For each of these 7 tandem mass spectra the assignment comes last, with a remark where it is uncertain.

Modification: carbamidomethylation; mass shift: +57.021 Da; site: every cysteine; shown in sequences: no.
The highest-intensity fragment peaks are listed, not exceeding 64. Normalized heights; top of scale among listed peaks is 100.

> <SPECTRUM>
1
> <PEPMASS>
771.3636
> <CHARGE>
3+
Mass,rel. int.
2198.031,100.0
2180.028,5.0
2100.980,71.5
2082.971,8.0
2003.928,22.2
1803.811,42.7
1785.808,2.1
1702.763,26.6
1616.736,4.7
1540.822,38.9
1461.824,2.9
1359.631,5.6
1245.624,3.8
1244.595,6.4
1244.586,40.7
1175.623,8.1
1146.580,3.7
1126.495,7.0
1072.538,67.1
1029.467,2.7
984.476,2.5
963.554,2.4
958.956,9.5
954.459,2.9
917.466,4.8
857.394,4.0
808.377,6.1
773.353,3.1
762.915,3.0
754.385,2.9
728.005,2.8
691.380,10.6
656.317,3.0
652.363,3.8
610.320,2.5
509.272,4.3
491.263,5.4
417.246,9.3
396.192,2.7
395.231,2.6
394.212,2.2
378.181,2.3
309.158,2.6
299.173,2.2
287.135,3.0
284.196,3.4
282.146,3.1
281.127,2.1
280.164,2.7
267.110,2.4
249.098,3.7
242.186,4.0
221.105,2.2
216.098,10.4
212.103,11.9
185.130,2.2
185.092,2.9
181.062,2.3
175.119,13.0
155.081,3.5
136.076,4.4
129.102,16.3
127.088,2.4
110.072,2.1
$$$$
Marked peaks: y1 175.12 | y3 417.25 | y9 1072.54 | y11 1244.59 | y15²⁺ 808.38 | y16 1702.76 | y17 1803.81 | y18²⁺ 958.96 | y19 2003.93 | y20 2100.98 | y21 2198.03 | b3 212.10 | b4 309.16 | b5 396.19 | b6 509.27 | b7 610.32 | y2-NH3 287.14 | y8-NH3 984.48 | y17-H2O 1785.81 | y20-H2O 2082.97 | y21-H2O 2180.03 | b5-H2O 378.18 | b6-H2O 491.26 | internal GP-CO 127.09 | internal GP 155.08 | internal PS 185.09 | internal PPS 282.15 | internal PPSL 395.23
Call: GGPPSLTSANAN(+0.98)GDAPSERDIER
Posterior probability: 95%
Mods: deamidation on N12; Bonds covered: 11 of 22; Order not fixed by the main ion series: A9-N12, G13-D14, A15-D20, I21-E22

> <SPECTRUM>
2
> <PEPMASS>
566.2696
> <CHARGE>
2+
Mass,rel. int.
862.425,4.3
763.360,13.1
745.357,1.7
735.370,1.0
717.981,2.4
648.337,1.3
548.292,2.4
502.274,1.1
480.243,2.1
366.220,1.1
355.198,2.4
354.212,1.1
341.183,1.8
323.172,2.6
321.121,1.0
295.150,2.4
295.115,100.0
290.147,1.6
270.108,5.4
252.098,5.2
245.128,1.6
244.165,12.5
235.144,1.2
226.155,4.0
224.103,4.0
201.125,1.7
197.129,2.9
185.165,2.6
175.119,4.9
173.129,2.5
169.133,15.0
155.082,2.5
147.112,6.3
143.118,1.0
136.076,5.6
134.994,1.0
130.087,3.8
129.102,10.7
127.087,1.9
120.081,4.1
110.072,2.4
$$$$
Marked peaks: y1 147.11 | y2 244.17 | y5 648.34 | y6 763.36 | y7 862.43 | y8²⁺ 480.24 | b3 270.11 | y1-H2O 129.10 | y1-NH3 130.09 | y2-H2O 226.16 | y3-H2O 354.21 | y3-NH3 355.20 | b3-H2O 252.10 | F immonium 120.08
Call: DGPVS(+27.99)FEQPK
Posterior probability: 90%
Mods: formylation on S5; Bonds covered: 6 of 9; Order not fixed by the main ion series: D1-G2, F6-Q8

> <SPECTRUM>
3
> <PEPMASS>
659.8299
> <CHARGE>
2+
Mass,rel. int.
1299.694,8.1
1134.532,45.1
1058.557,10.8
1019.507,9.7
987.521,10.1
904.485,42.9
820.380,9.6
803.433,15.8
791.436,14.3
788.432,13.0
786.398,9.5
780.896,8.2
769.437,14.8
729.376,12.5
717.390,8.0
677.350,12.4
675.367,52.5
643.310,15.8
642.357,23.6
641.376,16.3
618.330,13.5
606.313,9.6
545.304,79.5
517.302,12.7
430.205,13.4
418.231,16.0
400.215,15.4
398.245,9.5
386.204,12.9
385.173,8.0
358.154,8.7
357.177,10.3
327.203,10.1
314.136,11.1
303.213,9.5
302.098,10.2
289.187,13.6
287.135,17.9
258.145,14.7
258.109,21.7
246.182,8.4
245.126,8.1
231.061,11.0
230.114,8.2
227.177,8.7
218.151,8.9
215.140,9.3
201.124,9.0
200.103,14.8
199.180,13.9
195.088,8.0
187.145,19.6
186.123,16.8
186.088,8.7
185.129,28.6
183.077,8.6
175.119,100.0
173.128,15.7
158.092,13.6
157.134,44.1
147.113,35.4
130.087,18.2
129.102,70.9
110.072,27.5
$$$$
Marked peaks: y1 147.11 | y2 218.15 | y3 289.19 | y4 418.23 | y5 517.30 | y7 675.37 | y8 803.43 | y9 904.49 | y10 1019.51 | y11 1134.53 | b2 185.13 | y1-H2O 129.10 | y1-NH3 130.09 | y2-NH3 201.12 | y4-H2O 400.22 | y8-NH3 786.40 | a2 157.13 | internal GTV 258.15 | internal TQG 287.14 | internal AN(+0.98)D 302.10 | internal QGTV 386.20
Call: LAN(+0.98)DTQGTVEAAK
Posterior probability: 99%
Mods: deamidation on N3; Bonds covered: 10 of 12; Order not fixed by the main ion series: L1-A2, G7-T8

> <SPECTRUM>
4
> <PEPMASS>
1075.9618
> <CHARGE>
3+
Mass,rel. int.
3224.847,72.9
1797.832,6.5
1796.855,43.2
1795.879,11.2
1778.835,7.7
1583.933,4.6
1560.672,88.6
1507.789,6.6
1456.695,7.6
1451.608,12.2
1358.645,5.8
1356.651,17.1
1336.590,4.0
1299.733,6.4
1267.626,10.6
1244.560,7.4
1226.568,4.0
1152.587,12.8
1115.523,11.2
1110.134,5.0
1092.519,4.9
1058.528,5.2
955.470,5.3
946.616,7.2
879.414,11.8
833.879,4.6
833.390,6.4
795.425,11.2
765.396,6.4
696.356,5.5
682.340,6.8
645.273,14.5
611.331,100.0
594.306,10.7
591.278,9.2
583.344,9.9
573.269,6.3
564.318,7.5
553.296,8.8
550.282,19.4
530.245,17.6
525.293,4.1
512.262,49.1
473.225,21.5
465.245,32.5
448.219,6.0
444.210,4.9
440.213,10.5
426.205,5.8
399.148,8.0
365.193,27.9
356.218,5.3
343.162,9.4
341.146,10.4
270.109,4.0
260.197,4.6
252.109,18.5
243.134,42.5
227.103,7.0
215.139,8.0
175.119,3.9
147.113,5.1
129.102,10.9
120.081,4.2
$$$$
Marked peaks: y1 147.11 | y2 260.20 | y12 1299.73 | b9 946.62 | b16 1583.93 | b22²⁺ 1110.13 | y1-H2O 129.10 | parent 3224.85 | F immonium 120.08
Call: LKAGRPIPIPGAGNQITQLGHVKDLATAFIK selected as M+1
Posterior probability: 60%

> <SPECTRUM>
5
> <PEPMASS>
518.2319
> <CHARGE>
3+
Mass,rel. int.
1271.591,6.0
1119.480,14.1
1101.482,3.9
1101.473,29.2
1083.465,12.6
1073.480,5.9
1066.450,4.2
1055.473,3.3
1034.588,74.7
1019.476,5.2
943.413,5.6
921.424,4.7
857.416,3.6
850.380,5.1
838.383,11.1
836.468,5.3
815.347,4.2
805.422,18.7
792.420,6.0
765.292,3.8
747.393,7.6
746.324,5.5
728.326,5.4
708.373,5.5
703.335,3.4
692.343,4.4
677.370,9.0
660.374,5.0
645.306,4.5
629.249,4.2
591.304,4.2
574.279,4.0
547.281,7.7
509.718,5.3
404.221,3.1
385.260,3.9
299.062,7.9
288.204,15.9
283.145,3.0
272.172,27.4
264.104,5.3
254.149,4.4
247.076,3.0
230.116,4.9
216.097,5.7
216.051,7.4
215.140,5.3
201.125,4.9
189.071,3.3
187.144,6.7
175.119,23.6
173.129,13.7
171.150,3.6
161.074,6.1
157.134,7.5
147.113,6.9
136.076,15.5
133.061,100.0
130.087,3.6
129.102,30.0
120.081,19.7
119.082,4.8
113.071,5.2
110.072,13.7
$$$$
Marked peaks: y1 133.06 | y2 264.10 | b6 746.32 | b9²⁺ 509.72 | b10 1119.48 | b12²⁺ 645.31 | y2-NH3 247.08 | b5-H2O 629.25 | b6-H2O 728.33 | b7-H2O 815.35 | b8-H2O 943.41 | b10-H2O 1101.47 | b12-H2O 1271.59 | a2 230.12 | H immonium 110.07
Call: EQHHDVSQGTLGMN
Posterior probability: 90%
Mods: none; Bonds covered: 5 of 13; Specificity: one end was not made by the enzyme; Order not fixed by the main ion series: E1-V6, S7-G9, L11-G12

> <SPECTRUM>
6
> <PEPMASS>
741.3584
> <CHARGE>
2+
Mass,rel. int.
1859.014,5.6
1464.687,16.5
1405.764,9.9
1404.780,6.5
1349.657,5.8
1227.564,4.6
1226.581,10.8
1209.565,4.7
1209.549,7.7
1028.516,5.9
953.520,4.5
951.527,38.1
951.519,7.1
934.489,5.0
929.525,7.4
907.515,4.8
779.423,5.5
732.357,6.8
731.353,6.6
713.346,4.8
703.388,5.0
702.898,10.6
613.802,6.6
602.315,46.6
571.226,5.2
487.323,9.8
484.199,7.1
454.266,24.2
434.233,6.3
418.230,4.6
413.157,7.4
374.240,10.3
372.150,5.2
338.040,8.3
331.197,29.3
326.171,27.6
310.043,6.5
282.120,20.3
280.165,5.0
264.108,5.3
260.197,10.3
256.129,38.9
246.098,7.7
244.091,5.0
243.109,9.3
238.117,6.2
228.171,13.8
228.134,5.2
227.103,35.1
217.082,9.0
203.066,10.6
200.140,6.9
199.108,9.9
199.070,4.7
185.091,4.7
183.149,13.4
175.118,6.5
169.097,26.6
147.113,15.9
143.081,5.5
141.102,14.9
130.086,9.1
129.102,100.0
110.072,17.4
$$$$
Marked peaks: y1 147.11 | y3 331.20 | y4 418.23 | y6 602.32 | y7 731.35 | b2 217.08 | y1-H2O 129.10 | y1-NH3 130.09 | y7-H2O 713.35 | b2-H2O 199.07 | parent-H2O²⁺ 732.36
Call: SEPAS(-18.01)PISEPSSPSK
Posterior probability: 30%

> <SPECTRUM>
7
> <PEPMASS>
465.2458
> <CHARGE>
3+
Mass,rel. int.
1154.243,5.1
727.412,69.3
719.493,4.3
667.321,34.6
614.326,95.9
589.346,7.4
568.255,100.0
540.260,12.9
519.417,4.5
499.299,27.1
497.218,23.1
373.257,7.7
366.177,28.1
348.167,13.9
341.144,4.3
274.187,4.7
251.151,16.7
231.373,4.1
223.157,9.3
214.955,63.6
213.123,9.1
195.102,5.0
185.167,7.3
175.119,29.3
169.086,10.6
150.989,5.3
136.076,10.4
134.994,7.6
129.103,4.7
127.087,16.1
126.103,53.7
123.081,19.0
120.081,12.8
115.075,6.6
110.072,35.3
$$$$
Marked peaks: y1 175.12 | y2 274.19 | y3 373.26 | y5 499.30 | y6 614.33 | y7 727.41 | b2 251.15 | b3 366.18 | b4 497.22 | b5 568.26 | b6 667.32 | b3-H2O 348.17 | a2 223.16 | a5 540.26 | internal DGS(-18.01)V 341.14 | H immonium 110.07
Call: HLDMAVLDGS(-18.01)VVR
Posterior probability: 85%
Mods: dehydration on S10; Bonds covered: 10 of 12; Order not fixed by the main ion series: H1-L2, G9-S10

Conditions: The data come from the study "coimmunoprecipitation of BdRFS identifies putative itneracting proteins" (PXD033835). The sample material stems from Brachypodium distachyon. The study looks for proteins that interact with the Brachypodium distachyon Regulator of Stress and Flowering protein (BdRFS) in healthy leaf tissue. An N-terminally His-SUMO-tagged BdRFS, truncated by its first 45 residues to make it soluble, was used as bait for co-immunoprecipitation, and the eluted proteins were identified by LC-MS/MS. The protein sample was treated with trypsin for digestion. Instrument used: Q Exactive HF. Note that fragments of known charge are reported as if singly charged.